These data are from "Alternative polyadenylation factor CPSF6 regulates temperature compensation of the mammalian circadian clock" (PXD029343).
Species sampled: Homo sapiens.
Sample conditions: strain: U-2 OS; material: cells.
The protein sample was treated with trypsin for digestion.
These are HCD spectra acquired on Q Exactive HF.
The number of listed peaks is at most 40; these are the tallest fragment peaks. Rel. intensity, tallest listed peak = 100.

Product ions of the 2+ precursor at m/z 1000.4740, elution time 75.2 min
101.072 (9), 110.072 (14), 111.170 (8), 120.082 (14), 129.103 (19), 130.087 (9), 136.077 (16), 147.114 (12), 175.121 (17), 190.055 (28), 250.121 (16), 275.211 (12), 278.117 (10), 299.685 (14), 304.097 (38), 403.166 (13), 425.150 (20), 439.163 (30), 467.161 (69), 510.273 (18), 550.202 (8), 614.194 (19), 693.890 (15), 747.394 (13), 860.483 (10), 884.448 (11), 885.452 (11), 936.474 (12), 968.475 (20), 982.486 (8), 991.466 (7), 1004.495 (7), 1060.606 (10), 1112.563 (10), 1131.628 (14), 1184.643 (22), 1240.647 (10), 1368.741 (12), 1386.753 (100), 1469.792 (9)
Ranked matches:
1) [+42.0106]-M[+15.9949]NYM[+15.9949]PGTASLIEDIDKK 0.99
Bonds covered: 10 of 16
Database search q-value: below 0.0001
Protein: U6 snRNA-associated Sm-like protein LSm1 (LSM1, O15116)
Neutral mass: 1998.933 Da
Order not fixed by the main ion series: P5-T7, S9-L10, E12-D15
Assignments:
101.072 9 ?
110.072 14 ?
111.170 8 ?
120.082 14 ?
129.103 19 y1-H2O
130.087 9 y1-NH3
136.077 16 imm. Y
147.114 12 y1
175.121 17 ?
190.055 28 b1
250.121 16 int(NY-CO)
275.211 12 y2
278.117 10 int(NY)
299.685 14 ?
304.097 38 b2
403.166 13 b3-CH4SO
425.150 20 int(NYM[+15.9949])
439.163 30 a3
467.161 69 b3
510.273 18 ?
550.202 8 b4-CH4SO
614.194 19 b4
693.890 15 y13++
747.394 13 y6
860.483 10 y7
884.448 11 ?
885.452 11 ?
936.474 12 ?
968.475 20 precursor-CH4SO++
982.486 8 ?
991.466 7 precursor-H2O++
1004.495 7 ?
1060.606 10 y9
1112.563 10 ?
1131.628 14 y10
1184.643 22 ?
1240.647 10 ?
1368.741 12 y13-H2O
1386.753 100 y13
1469.792 9 y14-CH4SO